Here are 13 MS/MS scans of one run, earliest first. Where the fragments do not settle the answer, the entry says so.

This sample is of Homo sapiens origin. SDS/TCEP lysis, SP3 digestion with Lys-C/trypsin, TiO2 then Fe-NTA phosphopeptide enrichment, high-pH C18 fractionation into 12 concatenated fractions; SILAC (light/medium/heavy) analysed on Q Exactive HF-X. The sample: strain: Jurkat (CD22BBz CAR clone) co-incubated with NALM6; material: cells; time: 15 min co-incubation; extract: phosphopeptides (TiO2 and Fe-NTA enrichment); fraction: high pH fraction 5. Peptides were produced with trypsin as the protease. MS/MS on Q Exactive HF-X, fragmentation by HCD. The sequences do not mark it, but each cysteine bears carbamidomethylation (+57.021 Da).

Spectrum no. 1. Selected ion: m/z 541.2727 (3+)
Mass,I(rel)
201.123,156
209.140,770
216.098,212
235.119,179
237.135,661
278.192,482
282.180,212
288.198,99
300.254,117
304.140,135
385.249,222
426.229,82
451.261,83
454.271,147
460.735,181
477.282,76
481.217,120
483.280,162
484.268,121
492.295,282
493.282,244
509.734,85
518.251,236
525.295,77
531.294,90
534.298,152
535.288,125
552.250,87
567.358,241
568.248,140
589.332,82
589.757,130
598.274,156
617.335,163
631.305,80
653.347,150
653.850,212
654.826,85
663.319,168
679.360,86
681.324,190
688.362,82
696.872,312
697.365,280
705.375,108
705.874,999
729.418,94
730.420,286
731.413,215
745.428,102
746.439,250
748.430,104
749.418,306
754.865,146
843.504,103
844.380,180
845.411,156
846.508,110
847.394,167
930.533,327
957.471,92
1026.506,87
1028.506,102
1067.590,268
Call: ISQQHSIYIS(+79.97)PHK(+4.03) (prob. 99%)
Mods: phosphorylation on S10 and a SILAC label on K13
Calculated monoisotopic mass: 1620.7963 Da
Taxon: Homo sapiens
Residues the ladder does not order: Q3-H5, I7-Y8, H12-K13
Ions assigned: b2 201.123, y2 288.198, y3 385.249, y4-98 454.271, internal-SQQH 481.217, y9-98(2+) 534.298, y4 552.250, y5-98 567.358, b6-18 663.319, b6 681.324, y12-98(2+) 705.874, y6-98 730.420, y12(2+) 754.865, y7-98 843.504, y8-98 930.533, b8 957.471, y8 1028.506, y9-98 1067.590

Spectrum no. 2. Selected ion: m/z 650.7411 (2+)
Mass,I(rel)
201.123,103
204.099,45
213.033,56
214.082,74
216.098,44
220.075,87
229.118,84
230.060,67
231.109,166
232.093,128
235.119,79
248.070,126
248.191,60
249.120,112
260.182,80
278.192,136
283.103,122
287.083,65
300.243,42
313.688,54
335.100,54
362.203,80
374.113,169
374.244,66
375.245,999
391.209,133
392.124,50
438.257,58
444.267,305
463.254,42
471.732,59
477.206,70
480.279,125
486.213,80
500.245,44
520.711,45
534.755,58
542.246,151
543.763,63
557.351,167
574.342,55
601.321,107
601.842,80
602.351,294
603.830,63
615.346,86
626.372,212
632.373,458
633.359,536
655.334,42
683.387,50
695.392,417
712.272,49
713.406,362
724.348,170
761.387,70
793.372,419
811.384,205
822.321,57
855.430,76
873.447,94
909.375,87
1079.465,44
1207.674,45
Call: SGSCSS(+79.97)LS(+79.97)PPR(+6.02) (prob. 98%)
Mods: phosphorylation on S6, phosphorylation on S8 and a heavy SILAC label on R11
Calculated monoisotopic mass: 1299.4663 Da
Taxon: Homo sapiens
Residues the ladder does not order: S1-S3, P10-R11
Ions assigned: a3 204.099, b3-18 214.082, b3 232.093, y2-18 260.182, y2 278.192, internal-SCS 335.100, b4-18 374.113, y3 375.245, b4 392.124, y4-98 444.267, y8-98(2+) 486.213, y4 542.246, y5-98 557.351, y5 655.334, y6-98 724.348, y7-98 811.384, y6 822.321, y7 909.375

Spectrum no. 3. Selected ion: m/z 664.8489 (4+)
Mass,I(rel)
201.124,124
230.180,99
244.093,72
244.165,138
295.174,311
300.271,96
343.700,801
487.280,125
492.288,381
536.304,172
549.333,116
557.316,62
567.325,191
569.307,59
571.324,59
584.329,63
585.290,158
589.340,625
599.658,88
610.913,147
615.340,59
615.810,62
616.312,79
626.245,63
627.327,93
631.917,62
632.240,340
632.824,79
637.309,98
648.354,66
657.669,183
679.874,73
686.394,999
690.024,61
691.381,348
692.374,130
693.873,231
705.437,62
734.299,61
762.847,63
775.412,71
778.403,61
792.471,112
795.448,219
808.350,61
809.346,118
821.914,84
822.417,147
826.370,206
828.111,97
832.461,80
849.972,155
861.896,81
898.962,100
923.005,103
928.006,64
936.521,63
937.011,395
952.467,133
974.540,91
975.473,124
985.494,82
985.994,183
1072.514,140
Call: SS(+79.97)PK(+4.03)TPPR(+6.02)R(+6.02)PVPVADCEPPPVDR(+6.02) (prob. 45%); alternatively SSPK(+4.03)T(+79.97)PPR(+6.02)R(+6.02)PVPVADCEPPPVDR(+6.02) (prob. 30%); alternatively S(+79.97)SPK(+4.03)TPPR(+6.02)R(+6.02)PVPVADCEPPPVDR(+6.02) (prob. 10%)
Localization is not certain.
Taxon: Homo sapiens
Ions assigned (top candidate): internal-PK(+4.03) 230.180, y5(2+) 295.174, y6(2+) 343.700, b5-98 487.280, y4 492.288, y5-18 571.324, b6-98 584.329, y5 589.340, b17(3+) 657.669, y6 686.394, b18(3+) 690.024, y18(3+) 691.381, b15-98(2+) 792.471, b15-18(2+) 832.461, b17-98(2+) 937.011, y8 975.473, b17(2+) 985.994

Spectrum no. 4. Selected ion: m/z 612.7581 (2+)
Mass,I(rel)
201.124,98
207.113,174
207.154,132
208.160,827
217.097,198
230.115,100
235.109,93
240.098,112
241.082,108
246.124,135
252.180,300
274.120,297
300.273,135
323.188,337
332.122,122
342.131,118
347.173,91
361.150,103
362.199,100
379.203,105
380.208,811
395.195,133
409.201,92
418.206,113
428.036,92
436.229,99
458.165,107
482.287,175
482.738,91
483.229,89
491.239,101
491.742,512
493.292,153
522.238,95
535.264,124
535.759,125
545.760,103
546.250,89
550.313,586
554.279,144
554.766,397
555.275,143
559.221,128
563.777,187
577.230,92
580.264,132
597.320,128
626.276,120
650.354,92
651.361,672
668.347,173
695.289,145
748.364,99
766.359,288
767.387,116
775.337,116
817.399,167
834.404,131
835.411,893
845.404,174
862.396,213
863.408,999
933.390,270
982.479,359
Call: GSFS(+79.97)DTGLGDGK(+4.03) (prob. 99%)
Mods: phosphorylation on S4 and a SILAC label on K12
Calculated monoisotopic mass: 1223.5009 Da
Taxon: Homo sapiens
Residues the ladder does not order: G1-F3, S4-D5, G11-K12
Ions assigned: internal-SF-28 207.113, y2 208.160, internal-SF-18 217.097, internal-SF 235.109, b3-18 274.120, y3 323.188, b4-98 361.150, y4-18 362.199, y4 380.208, y9-98(2+) 418.206, y10-98(2+) 491.742, y5 493.292, y11-98(2+) 535.264, y6 550.313, b6-98 577.230, y7 651.361, y9-98 835.411, y9 933.390, y10-98 982.479

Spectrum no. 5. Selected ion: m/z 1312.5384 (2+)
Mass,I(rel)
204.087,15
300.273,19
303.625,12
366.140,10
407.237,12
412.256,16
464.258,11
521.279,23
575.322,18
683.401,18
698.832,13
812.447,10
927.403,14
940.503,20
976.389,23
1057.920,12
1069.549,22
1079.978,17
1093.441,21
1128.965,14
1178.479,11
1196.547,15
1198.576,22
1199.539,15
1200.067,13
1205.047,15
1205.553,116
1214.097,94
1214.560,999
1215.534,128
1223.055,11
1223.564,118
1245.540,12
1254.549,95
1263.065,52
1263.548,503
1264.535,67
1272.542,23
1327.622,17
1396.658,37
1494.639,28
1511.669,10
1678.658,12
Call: GLVAAYS(+79.97)GESDS(+79.97)EEEQER(+6.02)GGPER(+6.02) (prob. 50%); alternatively GLVAAYSGES(+79.97)DS(+79.97)EEEQER(+6.02)GGPER(+6.02) (prob. 45%)
Localization is not certain.
Taxon: Homo sapiens
Ions assigned (top candidate): y3 407.237, b5 412.256, y4 464.258, y5 521.279, b6 575.322, y6 683.401, y12-98(2+) 698.832, y7 812.447, y8 940.503, y17-98(2+) 976.389, y18-98(2+) 1057.920, y9 1069.549, y19-98(2+) 1093.441, y20-98(2+) 1128.965, y10 1198.576, parent-98(2+) 1263.548, y11 1327.622, y12-98 1396.658, y12 1494.639, y13-98 1511.669

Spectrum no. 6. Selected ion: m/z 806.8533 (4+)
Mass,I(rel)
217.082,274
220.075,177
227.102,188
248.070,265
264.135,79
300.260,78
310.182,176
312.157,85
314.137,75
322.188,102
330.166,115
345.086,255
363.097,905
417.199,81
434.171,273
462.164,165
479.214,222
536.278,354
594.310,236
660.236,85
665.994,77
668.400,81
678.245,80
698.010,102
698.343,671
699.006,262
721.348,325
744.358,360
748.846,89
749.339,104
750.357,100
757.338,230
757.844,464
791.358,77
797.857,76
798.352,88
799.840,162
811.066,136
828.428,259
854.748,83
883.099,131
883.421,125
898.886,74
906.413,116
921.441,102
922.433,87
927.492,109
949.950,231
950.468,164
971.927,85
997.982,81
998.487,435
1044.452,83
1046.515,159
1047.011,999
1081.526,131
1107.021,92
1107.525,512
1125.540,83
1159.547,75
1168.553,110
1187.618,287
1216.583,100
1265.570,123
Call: CSDVSELSSS(+79.97)PPGPYHQEPYVCK(+4.03)PEER(+6.02) (prob. 85%); alternatively CSDVSELS(+79.97)SSPPGPYHQEPYVCK(+4.03)PEER(+6.02) (prob. 10%); alternatively CSDVSELSS(+79.97)SPPGPYHQEPYVCK(+4.03)PEER(+6.02) (prob. 5%)
Localization is not certain.
Mods: phosphorylation on S10, a SILAC label on K23 and a heavy SILAC label on R27
Calculated monoisotopic mass: 3223.3873 Da
Taxon: Homo sapiens
Residues the ladder does not order: C1-S2, S5-E6, L7-S10, P14-E18, P19-Y20, P24-E25, E26-R27
Ions assigned (top candidate): internal-SE 217.082, a2 220.075, internal-EP 227.102, b2 248.070, y2 310.182, internal-SEL-18 312.157, internal-SEL 330.166, b3-18 345.086, b3 363.097, internal-SELS 417.199, a4 434.171, b4 462.164, y4 536.278, y9(2+) 594.310, b6-18 660.236, y16(3+) 665.994, y5 668.400, b6 678.245, y17(3+) 698.343, y6 828.428, y14(2+) 921.441, y7 927.492, y15(2+) 949.950, y16(2+) 998.487, y17(2+) 1047.011, y18-98(2+) 1081.526, y20-98(2+) 1168.553, y9 1187.618, y21-17(2+) 1265.570

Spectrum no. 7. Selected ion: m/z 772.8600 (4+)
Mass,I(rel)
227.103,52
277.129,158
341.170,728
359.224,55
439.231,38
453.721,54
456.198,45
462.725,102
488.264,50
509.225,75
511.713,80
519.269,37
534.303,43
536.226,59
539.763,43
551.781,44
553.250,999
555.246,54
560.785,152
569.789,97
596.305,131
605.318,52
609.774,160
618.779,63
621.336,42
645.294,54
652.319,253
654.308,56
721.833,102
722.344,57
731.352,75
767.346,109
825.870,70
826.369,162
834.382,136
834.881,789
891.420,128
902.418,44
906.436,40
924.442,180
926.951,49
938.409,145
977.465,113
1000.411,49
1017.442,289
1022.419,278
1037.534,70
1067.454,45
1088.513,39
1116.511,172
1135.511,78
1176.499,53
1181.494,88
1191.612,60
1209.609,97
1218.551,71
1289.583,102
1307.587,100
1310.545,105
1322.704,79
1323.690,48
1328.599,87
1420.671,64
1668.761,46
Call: LTHSLS(+79.97)TSDITAIPEK(+4.03)ENEGNDVPDCR(+6.02) (prob. 35%); alternatively LTHS(+79.97)LSTSDITAIPEK(+4.03)ENEGNDVPDCR(+6.02) (prob. 30%); alternatively LT(+79.97)HSLSTSDITAIPEK(+4.03)ENEGNDVPDCR(+6.02) (prob. 10%); alternatively LTHSLST(+79.97)SDITAIPEK(+4.03)ENEGNDVPDCR(+6.02) (prob. 10%)
Localization is not certain.
Taxon: Homo sapiens
Ions assigned (top candidate): internal-PE 227.103, y4(2+) 277.129, y2 341.170, internal-PEK(+4.03) 359.224, b4 439.231, y3 456.198, b9-98(2+) 462.725, internal-PEK(+4.03)E 488.264, b9(2+) 511.713, b10-98(2+) 519.269, b5-18 534.303, y4-17 536.226, y4 553.250, b11-98(2+) 569.789, b11-18(2+) 609.774, b11(2+) 618.779, b6-98 621.336, b12-18(2+) 645.294, y5 652.319, y12(2+) 721.833, internal-PEK(+4.03)ENE 731.352, y6 767.346, y14-18(2+) 825.870, y14-17(2+) 826.369, y14(2+) 834.881, y15(2+) 891.420, b9-98 924.442, y8 938.409, y17(2+) 977.465, b9 1022.419, b10-98 1037.534, y9 1067.454, b10 1135.511, y10 1181.494, b12-98 1209.609, b11-18 1218.551, b12-18 1289.583, b12 1307.587, y11 1310.545, b13-98 1322.704, b13 1420.671, y14 1668.761

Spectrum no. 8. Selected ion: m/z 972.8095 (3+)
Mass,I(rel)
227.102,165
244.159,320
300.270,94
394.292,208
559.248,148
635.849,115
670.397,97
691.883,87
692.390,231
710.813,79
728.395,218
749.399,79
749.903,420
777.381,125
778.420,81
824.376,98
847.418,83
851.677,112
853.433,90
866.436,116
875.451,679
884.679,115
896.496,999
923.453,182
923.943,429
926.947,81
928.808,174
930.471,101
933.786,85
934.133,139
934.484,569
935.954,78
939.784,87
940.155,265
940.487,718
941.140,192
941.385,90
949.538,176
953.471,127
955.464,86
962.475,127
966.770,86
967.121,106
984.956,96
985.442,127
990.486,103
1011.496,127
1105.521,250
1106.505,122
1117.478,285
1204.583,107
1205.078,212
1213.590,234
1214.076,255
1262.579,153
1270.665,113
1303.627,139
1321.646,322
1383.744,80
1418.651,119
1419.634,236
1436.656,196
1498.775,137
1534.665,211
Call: K(+4.03)EK(+4.03)PELSEPSHLNGPSS(+79.97)DPEAAFLSR(+6.02) (prob. 20%); alternatively K(+4.03)EK(+4.03)PELSEPSHLNGPS(+79.97)SDPEAAFLSR(+6.02) (prob. 15%); alternatively something else (prob. 65%)
Localization is not certain.
Ions assigned (top candidate): b2-18 244.159, b3 394.292, b11(2+) 635.849, y6 670.397, b12(2+) 692.390, b13(2+) 749.399, y8 896.496, parent-98(3+) 940.155, parent-98(3+) 13C 940.487, b8 949.538, b17(2+) 953.471, parent-17(3+) 967.121, b11 1270.665, y13-98 1321.646, b12 1383.744, y13 1419.634

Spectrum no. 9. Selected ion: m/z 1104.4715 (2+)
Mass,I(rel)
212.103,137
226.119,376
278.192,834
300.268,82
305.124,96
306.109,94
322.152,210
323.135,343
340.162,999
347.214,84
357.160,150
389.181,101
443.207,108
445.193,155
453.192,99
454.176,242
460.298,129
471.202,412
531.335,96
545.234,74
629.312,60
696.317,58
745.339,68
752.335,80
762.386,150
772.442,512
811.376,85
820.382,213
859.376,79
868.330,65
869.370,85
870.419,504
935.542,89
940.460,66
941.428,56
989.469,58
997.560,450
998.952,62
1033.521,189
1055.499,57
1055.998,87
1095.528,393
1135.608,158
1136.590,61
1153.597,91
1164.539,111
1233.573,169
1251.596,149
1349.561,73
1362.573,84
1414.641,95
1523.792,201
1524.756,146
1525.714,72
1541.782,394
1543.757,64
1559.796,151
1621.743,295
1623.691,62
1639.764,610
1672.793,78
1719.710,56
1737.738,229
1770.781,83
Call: NPQMPQYSS(+79.97)PQPGSALS(+79.97)PR(+6.02) (prob. 90%); alternatively NPQMPQYS(+79.97)SPQPGSALS(+79.97)PR(+6.02) (prob. 5%)
Localization is not certain.
Mods: phosphorylation on S9, phosphorylation on S17 and a heavy SILAC label on R19
Calculated monoisotopic mass: 2206.9215 Da
Taxon: Homo sapiens
Residues the ladder does not order: N1-P2, P5-Q6, S8-S9, P10-Q11, P12-S14, A15-L16, P18-R19
Ions assigned (top candidate): b2 212.103, internal-PQ 226.119, y2 278.192, b3-18 322.152, b3-17 323.135, b3 340.162, y3-98 347.214, internal-PQM 357.160, internal-PQY 389.181, a4 443.207, y3 445.193, b4-18 453.192, b4-17 454.176, y4-98 460.298, b4 471.202, y5-98 531.335, y5 629.312, b6 696.317, internal-PQMPQY 745.339, y8-98 772.442, y15-98(2+) 820.382, b7 859.376, y15(2+) 869.370, y8 870.419, y10-98 997.560, y10 1095.528, y12 1349.561, y13-98 1414.641, y15-98 1639.764, y15-18 1719.710, y15 1737.738

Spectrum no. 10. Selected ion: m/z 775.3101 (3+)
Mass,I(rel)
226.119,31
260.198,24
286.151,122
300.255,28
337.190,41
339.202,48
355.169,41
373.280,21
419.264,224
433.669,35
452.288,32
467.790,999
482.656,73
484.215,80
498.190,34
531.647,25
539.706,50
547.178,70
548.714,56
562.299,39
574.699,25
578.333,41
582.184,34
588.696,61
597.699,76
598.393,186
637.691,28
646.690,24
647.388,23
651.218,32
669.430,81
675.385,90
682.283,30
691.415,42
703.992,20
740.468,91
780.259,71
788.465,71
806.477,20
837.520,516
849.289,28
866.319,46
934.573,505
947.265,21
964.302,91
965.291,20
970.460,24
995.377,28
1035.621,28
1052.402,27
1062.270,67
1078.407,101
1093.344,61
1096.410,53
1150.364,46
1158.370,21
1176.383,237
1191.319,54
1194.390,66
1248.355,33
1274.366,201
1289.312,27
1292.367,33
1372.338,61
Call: RES(+79.97)ES(+79.97)ES(+79.97)DETPPAAPQLIK (prob. 98%)
Mods: phosphorylation on S3, phosphorylation on S5 and phosphorylation on S7
Calculated monoisotopic mass: 2322.9059 Da
Taxon: Homo sapiens
Residues the ladder does not order: R1-E2, S3-E9, P15-Q16, I18-K19
Ions assigned: internal-PQ 226.119, y2 260.198, b2 286.151, internal-PPAA 337.190, internal-PQL 339.202, b3-98 355.169, y3 373.280, y8(2+) 419.264, internal-PQLI 452.288, y9(2+) 467.790, b4-98 484.215, b8-98(2+) 531.647, internal-PPAAPQ 562.299, internal-PAAPQL 578.333, y5 598.393, b10-98(2+) 646.690, b5-98 651.218, y6 669.430, y7 740.468, b6-98 780.259, y8 837.520, y9 934.573, y10 1035.621, b9-98 1191.319, b9 1289.312, b10-98 1292.367, b10-18 1372.338

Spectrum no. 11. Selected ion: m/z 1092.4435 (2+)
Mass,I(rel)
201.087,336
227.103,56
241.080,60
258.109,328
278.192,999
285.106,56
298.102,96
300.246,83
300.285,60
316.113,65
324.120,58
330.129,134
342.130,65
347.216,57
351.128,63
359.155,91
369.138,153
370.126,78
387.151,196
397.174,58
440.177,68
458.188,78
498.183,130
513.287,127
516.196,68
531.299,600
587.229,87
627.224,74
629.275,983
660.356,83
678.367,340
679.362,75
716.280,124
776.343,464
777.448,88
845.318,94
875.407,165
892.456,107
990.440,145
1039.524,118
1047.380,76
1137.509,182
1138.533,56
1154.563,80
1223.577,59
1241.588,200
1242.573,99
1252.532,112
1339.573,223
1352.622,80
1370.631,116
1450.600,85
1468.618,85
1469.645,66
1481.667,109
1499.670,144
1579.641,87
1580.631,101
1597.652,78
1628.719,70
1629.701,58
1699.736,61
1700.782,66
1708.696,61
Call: AEGEAEEESDFDVFPSS(+79.97)PR(+6.02) (prob. 98%)
Mods: phosphorylation on S17 and a heavy SILAC label on R19
Calculated monoisotopic mass: 2182.8675 Da
Taxon: Homo sapiens
Residues the ladder does not order: A1-E2, P15-S17, P18-R19
Ions assigned: b2 201.087, b3 258.109, y2 278.192, internal-EGE-18 298.102, internal-EGE 316.113, internal-EAE 330.129, y3-98 347.216, a4 359.155, b4-18 369.138, b4 387.151, b5-18 440.177, b5 458.188, y5-98 531.299, b6 587.229, y5 629.275, y6-98 678.367, b7 716.280, y6 776.343, b8 845.318, y7 875.407, y8-98 892.456, y8 990.440, y9-98 1039.524, b10 1047.380, y9 1137.509, y10-98 1154.563, y11-98 1241.588, y10 1252.532, y11 1339.573, y12-98 1370.631, y12-18 1450.600, y12 1468.618, y13-98 1499.670, y13-18 1579.641, y13-17 1580.631, y13 1597.652, y14-98 1628.719, y14-18 1708.696

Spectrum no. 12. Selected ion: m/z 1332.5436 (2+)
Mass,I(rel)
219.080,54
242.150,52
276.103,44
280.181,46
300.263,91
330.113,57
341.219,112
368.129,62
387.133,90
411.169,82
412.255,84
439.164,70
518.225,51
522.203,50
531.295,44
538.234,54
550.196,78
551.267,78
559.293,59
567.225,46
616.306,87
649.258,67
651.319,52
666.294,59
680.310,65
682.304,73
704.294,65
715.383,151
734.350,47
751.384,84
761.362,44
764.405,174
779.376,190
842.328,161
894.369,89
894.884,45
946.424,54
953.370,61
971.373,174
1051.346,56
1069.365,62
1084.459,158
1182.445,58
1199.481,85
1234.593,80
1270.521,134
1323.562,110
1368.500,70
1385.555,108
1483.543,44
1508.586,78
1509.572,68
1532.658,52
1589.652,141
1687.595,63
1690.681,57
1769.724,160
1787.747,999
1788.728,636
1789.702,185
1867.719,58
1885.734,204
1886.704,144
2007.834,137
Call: VLQAM(+15.99)GYPTGFDADIECMSS(+79.97)DEK(+4.03) (prob. 55%); alternatively VLQAM(+15.99)GYPTGFDADIECMS(+79.97)SDEK(+4.03) (prob. 45%)
Localization is not certain.
Taxon: Homo sapiens
Ions assigned (top candidate): internal-AM(+15.99) 219.080, internal-LQ 242.150, internal-AM(+15.99)G 276.103, y2 280.181, b3 341.219, internal-M(+15.99)GY 368.129, b4 412.255, internal-AM(+15.99)GY 439.164, internal-PTGFD 518.225, a5 531.295, y5-98 551.267, b5 559.293, b6 616.306, y6-98 682.304, b7-64 715.383, a7 751.384, b7-18 761.362, b7 779.376, y7-98 842.328, y16-98(2+) 894.369, y8-98 971.373, y8-18 1051.346, y8 1069.365, y9-98 1084.459, y9 1182.445, y10-98 1199.481, y11-98 1270.521, parent-18(2+) 1323.562, y11 1368.500, y12-98 1385.555, y12 1483.543, y14-98 1589.652, y14 1687.595, y15-98 1690.681, y16-98 1787.747, y16-18 1867.719, y16 1885.734, y18-98 2007.834

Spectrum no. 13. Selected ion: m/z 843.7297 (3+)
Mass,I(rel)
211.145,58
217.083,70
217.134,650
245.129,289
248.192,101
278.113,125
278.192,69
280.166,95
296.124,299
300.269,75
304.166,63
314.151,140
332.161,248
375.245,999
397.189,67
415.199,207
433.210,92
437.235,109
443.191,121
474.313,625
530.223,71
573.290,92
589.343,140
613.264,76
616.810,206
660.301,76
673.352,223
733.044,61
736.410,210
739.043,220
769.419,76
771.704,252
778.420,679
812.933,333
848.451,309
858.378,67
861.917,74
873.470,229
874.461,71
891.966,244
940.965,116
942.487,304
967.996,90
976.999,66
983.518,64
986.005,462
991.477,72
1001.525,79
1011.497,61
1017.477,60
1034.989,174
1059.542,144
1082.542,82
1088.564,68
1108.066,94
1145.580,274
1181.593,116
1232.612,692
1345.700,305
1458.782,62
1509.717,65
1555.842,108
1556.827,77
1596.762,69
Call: ESPFSTSAS(+79.97)PLLSGSQHFDVPPR(+6.02) (prob. 99%)
Mods: phosphorylation on S9 and a heavy SILAC label on R23
Calculated monoisotopic mass: 2528.1680 Da
Taxon: Homo sapiens
Residues the ladder does not order: E1-S2, P3-F4, S7-A8, P22-R23
Ions assigned: internal-PL 211.145, b2 217.083, internal-PF-28 217.134, internal-PF 245.129, y2 278.192, b3-18 296.124, internal-SPF-18 314.151, internal-SPF 332.161, y3 375.245, internal-PFST 433.210, y7(2+) 437.235, b4-18 443.191, y4 474.313, b5-18 530.223, y10(2+) 573.290, y5 589.343, y11(2+) 616.810, y12(2+) 673.352, y6 736.410, y14-18(2+) 769.419, y21(3+) 771.704, y14(2+) 778.420, y15-98(2+) 812.933, y16-98(2+) 848.451, y15(2+) 861.917, y7 873.470, y17-98(2+) 891.966, y17(2+) 940.965, y18-98(2+) 942.487, y8-18 983.518, y19-98(2+) 986.005, y18(2+) 991.477, y8 1001.525, y19(2+) 1034.989, y20-98(2+) 1059.542, y9 1088.564, y21-98(2+) 1108.066, y10 1145.580, y11 1232.612, y12 1345.700, y13 1458.782, y14 1555.842